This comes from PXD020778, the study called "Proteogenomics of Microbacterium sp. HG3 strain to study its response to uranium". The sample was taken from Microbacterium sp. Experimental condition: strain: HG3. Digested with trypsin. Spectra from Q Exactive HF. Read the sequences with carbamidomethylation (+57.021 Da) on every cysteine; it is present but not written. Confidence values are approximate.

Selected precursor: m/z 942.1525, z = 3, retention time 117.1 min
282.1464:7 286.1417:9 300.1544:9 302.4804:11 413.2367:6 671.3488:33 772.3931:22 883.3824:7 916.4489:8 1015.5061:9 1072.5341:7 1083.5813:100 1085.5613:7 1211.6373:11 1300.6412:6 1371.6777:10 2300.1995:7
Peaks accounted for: 1083.5813 is y11 | 671.3488 is y7 | 772.3931 is y8 | 1211.6373 is y13 | 1371.6777 is b14 | 286.1417 is int. GLD | 1015.5061 is b10 | 300.1544 is int. EAV | 916.4489 is b9 | 1072.5341 is b11 | 282.1464 is int. EAV-H2O | 413.2367 is int. LDAL | 1300.6412 is b13
Best hit: VGPFDVTEAVGLDALEGAPTLTPGEAAAR (0.90)
Modified residues: none | Molecular formula: C124H198N32O43 | Monoisotopic mass: 2823.4291 Da | Matched intensity: 88% | Bonds covered: 9 of 28 | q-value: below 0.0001 | Measured neutral mass: 2823.436 Da